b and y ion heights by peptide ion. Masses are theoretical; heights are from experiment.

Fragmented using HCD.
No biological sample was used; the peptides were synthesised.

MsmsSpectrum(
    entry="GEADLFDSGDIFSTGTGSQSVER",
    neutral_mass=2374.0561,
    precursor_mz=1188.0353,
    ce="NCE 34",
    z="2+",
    mass_to_charge=[175.1190, 187.0713, 258.1085, 304.1616, 373.1354, 403.2299, 486.2195, 490.2620, 618.3206, 705.3526, 762.3741, 863.4218, 920.4432, 1021.4909, 1108.5229, 1255.5913, 1368.6754, 1483.7023, 1540.7238, 1627.7559, 1742.7827, 1889.8512],
    h=[3005, 3034, 1824, 1269, 1827, 482, 1927, 1518, 638, 1090, 2206, 1173, 4543, 3823, 7680, 9999, 3706, 1598, 3427, 3659, 3557, 1742],
    label=["y_1", "b_2", "b_3", "y_2", "b_4", "y_3", "b_5", "y_4", "y_5", "y_6", "y_7", "y_8", "y_9", "y_10", "y_11", "y_12", "y_13", "y_14", "y_15", "y_16", "y_17", "y_18"]
)

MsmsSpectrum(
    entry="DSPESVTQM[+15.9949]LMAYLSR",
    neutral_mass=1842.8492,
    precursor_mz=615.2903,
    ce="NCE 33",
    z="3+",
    mass_to_charge=[175.1190, 262.1510, 844.3683],
    h=[9999, 1499, 2307],
    label=["y_1", "y_2", "b_8"]
)

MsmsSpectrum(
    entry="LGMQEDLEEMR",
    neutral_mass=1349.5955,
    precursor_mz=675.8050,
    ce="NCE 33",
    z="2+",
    mass_to_charge=[171.1128, 175.1190, 306.1594, 435.2020, 564.2446, 677.3287, 792.3557, 921.3982, 1049.4568, 1237.5188],
    h=[2378, 9999, 2392, 1676, 2008, 3215, 4560, 9926, 4282, 4165],
    label=["b_2", "y_1", "y_2", "y_3", "y_4", "y_5", "y_6", "y_7", "y_8", "y_10"]
)

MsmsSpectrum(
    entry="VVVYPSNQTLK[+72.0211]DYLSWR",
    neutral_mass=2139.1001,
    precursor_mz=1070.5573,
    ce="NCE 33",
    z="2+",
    mass_to_charge=[175.1190, 199.1441, 298.2125, 361.1983, 448.2303, 461.2758, 561.3143, 724.3777, 839.4046, 840.4230, 887.4622, 921.9547, 1039.5208, 1152.6047, 1253.6525, 1381.7111, 1495.7540, 1582.7860, 1679.8387, 1842.9021],
    h=[1369, 9999, 4577, 565, 1760, 320, 941, 3261, 2232, 1597, 207, 820, 2235, 1813, 2280, 1106, 704, 1158, 6474, 767],
    label=["y_1", "b_2", "b_3", "y_2", "y_3", "b_4", "y_4", "y_5", "y_6", "y_13 2+", "b_8", "y_14 2+", "y_7", "y_8", "y_9", "y_10", "y_11", "y_12", "y_13", "y_14"]
)

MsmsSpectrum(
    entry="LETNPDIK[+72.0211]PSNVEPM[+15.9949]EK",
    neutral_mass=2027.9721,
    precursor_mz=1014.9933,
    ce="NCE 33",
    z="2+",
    mass_to_charge=[147.1128, 243.1339, 276.1554, 344.1816, 423.1908, 520.2436, 649.2861, 670.3043, 983.5044, 1046.4823, 1246.5984, 1474.7094, 1571.7622],
    h=[1639, 4272, 571, 835, 819, 9540, 1133, 849, 3388, 9999, 3630, 571, 1468],
    label=["y_1", "b_2", "y_2", "b_3", "y_3", "y_4", "y_5", "b_6", "b_8", "y_9", "y_10", "y_12", "y_13"]
)

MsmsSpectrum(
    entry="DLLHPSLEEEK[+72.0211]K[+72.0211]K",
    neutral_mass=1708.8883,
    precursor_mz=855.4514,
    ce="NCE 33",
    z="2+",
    mass_to_charge=[147.1128, 229.1183, 342.2024, 347.2289, 479.2613, 547.3450, 576.3140, 616.3245, 684.8539, 805.4302, 905.4727, 934.4728, 1034.5153, 1047.5569, 1134.5889, 1163.5579, 1231.6416, 1363.6740, 1368.7006],
    h=[731, 1230, 154, 1228, 2442, 885, 190, 785, 1435, 771, 244, 465, 368, 529, 1053, 451, 9999, 657, 513],
    label=["y_1", "b_2", "b_3", "y_2", "b_4", "y_3", "b_5", "y_9 2+", "y_10 2+", "y_5", "b_8", "y_6", "b_9", "y_7", "y_8", "b_10", "y_9", "b_11", "y_10"]
)

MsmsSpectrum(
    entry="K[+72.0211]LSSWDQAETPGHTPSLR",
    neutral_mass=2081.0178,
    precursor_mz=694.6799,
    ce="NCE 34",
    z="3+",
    mass_to_charge=[175.1190, 201.1234, 288.2030, 314.2074, 355.7008, 375.2350, 384.2116, 395.1925, 401.2395, 432.7379, 459.2218, 472.2878, 483.2618, 488.2715, 573.3355, 583.3016, 647.3309, 674.3508, 704.8444, 710.3944, 767.4158, 789.3777, 797.8840, 841.4001, 864.4686, 884.9161, 941.4581, 965.5163, 988.4734, 1094.5588, 1165.5961, 1293.6545, 1408.6815, 1594.7609],
    h=[1813, 326, 269, 2248, 497, 215, 186, 171, 1904, 1446, 134, 4509, 567, 133, 2403, 259, 272, 160, 559, 782, 840, 582, 527, 273, 9999, 1154, 127, 3545, 148, 2812, 2539, 803, 1304, 173],
    label=["y_1", "b_3 2+", "y_2", "b_2", "y_6 2+", "y_3", "y_7 2+", "b_6 2+", "b_3", "y_8 2+", "b_7 2+", "y_4", "y_9 2+", "b_4", "y_5", "y_11 2+", "y_12 2+", "b_5", "y_13 2+", "y_6", "y_7", "b_6", "y_14 2+", "y_15 2+", "y_8", "y_16 2+", "y_17 2+", "y_9", "b_8", "y_10", "y_11", "y_12", "y_13", "y_14"]
)

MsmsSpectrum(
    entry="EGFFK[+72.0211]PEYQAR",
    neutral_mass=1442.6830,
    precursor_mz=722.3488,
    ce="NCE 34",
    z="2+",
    mass_to_charge=[175.1190, 187.0713, 246.1561, 334.1397, 374.2146, 382.1903, 482.2484, 537.2780, 666.3206, 763.3734, 963.4894, 1110.5579],
    h=[1217, 676, 180, 911, 195, 173, 231, 738, 225, 9999, 1693, 1024],
    label=["y_1", "b_2", "y_2", "b_3", "y_3", "y_6 2+", "y_7 2+", "y_4", "y_5", "y_6", "y_7", "y_8"]
)

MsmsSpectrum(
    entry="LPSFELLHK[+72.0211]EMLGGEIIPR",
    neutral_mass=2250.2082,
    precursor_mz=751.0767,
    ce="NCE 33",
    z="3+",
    mass_to_charge=[175.1190, 211.1441, 272.1717, 298.1761, 385.2558, 427.7584, 445.2445, 493.2786, 498.3398, 569.3188, 574.2871, 627.3824, 633.8401, 684.4039, 687.3712, 699.3603, 726.3874, 741.4254, 782.9294, 800.4553, 839.4714, 854.5094, 903.9927, 937.5142, 977.5270, 985.5499, 1021.0430, 1069.5693, 1114.5925, 1137.6302, 1266.6729, 1314.7086, 1397.7134, 1451.7675, 1564.8516, 1866.9670],
    h=[819, 1380, 2710, 454, 1006, 226, 202, 195, 1727, 551, 1018, 580, 1889, 2281, 858, 504, 2186, 9999, 403, 253, 546, 4284, 708, 522, 1219, 3278, 4218, 1819, 3918, 144, 693, 3147, 657, 2044, 570, 132],
    label=["y_1", "b_2", "y_2", "b_3", "y_3", "y_8 2+", "b_4", "y_9 2+", "y_4", "b_9 2+", "b_5", "y_5", "b_10 2+", "y_6", "b_6", "b_11 2+", "y_12 2+", "y_7", "y_13 2+", "b_7", "y_14 2+", "y_8", "y_15 2+", "b_8", "y_16 2+", "y_9", "y_17 2+", "y_18 2+", "y_10", "b_9", "b_10", "y_11", "b_11", "y_12", "y_13", "b_16"]
)

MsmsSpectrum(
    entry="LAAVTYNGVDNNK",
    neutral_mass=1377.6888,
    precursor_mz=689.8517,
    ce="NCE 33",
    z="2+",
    mass_to_charge=[147.1128, 185.1284, 256.1656, 261.1557, 355.2340, 375.1987, 456.2816, 490.2256, 589.2940, 646.3155],
    h=[1015, 9999, 9921, 1600, 664, 1450, 318, 1728, 417, 3759],
    label=["y_1", "b_2", "b_3", "y_2", "b_4", "y_3", "b_5", "y_4", "y_5", "y_6"]
)

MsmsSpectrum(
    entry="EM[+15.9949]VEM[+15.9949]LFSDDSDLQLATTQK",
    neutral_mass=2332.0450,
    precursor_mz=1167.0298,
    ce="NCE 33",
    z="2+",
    mass_to_charge=[277.0853, 376.1537, 477.2667, 548.3038, 661.3879],
    h=[9999, 9120, 6410, 5400, 3271],
    label=["b_2", "b_3", "y_4", "y_5", "y_6"]
)

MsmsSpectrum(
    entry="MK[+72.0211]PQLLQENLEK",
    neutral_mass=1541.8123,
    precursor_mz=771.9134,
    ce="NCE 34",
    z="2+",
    mass_to_charge=[147.1128, 276.1554, 332.1638, 389.2395, 429.2166, 503.2824, 606.3351, 632.3250, 706.3932, 760.3835, 873.4677, 986.5517, 1114.6102, 1211.6631],
    h=[702, 364, 2939, 180, 100, 854, 2189, 887, 303, 1560, 2193, 2583, 854, 9999],
    label=["y_1", "y_2", "b_2", "y_3", "b_3", "y_4", "y_10 2+", "y_5", "y_11 2+", "y_6", "y_7", "y_8", "y_9", "y_10"]
)

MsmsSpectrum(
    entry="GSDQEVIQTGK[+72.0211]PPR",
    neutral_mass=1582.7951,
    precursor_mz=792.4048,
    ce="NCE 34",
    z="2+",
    mass_to_charge=[145.0608, 175.1190, 272.1717, 369.2245, 626.3621, 727.4097, 729.3414, 855.4683, 958.4476, 968.5524, 1067.6207],
    h=[183, 9389, 9999, 691, 411, 437, 603, 796, 607, 914, 409],
    label=["b_2", "y_1", "y_2", "y_3", "y_5", "y_6", "b_7", "y_7", "b_9", "y_8", "y_9"]
)